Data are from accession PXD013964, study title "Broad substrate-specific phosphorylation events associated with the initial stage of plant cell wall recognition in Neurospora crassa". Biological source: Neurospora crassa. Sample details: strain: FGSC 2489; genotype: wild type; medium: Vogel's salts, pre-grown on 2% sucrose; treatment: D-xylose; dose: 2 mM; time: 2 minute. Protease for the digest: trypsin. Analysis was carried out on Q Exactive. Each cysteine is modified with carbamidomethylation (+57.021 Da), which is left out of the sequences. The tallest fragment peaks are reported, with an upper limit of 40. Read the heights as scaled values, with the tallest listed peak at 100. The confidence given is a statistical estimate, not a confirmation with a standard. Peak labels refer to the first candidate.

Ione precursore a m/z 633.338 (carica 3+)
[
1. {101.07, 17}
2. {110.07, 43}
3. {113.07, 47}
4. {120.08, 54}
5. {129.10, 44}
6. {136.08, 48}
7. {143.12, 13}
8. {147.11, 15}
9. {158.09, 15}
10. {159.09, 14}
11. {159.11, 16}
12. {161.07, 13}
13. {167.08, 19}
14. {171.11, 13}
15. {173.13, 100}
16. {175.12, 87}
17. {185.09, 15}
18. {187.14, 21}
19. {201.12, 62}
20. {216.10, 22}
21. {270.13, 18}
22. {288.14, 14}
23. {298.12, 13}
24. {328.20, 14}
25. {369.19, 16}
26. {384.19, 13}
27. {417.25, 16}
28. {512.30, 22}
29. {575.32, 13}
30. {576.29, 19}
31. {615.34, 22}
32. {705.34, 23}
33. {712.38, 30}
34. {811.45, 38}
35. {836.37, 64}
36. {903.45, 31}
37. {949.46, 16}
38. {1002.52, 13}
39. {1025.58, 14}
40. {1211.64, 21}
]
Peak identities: 173.13 -> a2, 175.12 -> y1, 201.12 -> b2, 110.07 -> Imm-H, 811.45 -> y7, 712.38 -> y6, 512.30 -> y4, 1211.64 -> y11, 158.09 -> y1-NH3, 1025.58 -> y9
Candidate peptides:
1) SLVTNTAGETIVAEHVTR [very likely]
Formula: C80H136N24O29
Backbone bonds with an ion: 7 of 17
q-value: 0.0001
Organism: Neurospora crassa
Residues the ladder does not order: S1-L2, V3-A7, G8-E9, T10-I11, A13-E14, H15-T17